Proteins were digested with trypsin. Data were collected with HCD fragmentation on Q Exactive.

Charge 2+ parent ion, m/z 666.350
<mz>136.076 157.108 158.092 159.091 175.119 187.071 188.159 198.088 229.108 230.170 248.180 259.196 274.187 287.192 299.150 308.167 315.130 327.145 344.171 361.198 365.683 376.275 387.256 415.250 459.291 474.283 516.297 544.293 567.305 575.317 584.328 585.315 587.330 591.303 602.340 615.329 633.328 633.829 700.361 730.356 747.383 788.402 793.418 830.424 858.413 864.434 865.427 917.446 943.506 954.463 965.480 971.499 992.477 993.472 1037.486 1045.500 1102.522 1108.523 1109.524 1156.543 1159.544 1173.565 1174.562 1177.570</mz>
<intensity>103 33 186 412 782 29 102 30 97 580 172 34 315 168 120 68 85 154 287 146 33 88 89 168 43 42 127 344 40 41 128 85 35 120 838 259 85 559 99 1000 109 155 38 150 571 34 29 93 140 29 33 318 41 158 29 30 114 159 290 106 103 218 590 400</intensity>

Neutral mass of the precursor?
First m/z − 1.00728, then × 2: 1330.685 Da.

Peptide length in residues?
The peptide has 9 residues.

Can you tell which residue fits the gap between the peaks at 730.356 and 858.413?
The gap equals 128.057 and corresponds to glutamine (Q), which has a residue mass of 128.059.

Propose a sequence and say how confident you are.
(+229.16)-GQEADQLWR (confidence 0.99)

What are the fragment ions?
175.119 y(1), 361.198 y(2), 474.283 y(3), 602.340 y(4), 788.402 y(6), 917.446 y(7), 1045.500 y(8), 287.192 b(1), 415.250 b(2), 544.293 b(3), 615.329 b(4), 730.356 b(5), 858.413 b(6), 971.499 b(7), 157.108 y(1)-H2O, 158.092 y(1)-NH3, 344.171 y(2)-NH3, 584.328 y(4)-H2O, 585.315 y(4)-NH3, 954.463 b(7)-NH3, 259.196 a(1), 387.256 a(2), 516.297 a(3), 587.330 a(4), 830.424 a(6), 943.506 a(7), 187.071 internal AD, 315.130 internal ADQ, 159.091 imm W, 230.170 tag ion

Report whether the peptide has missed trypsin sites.
Zero.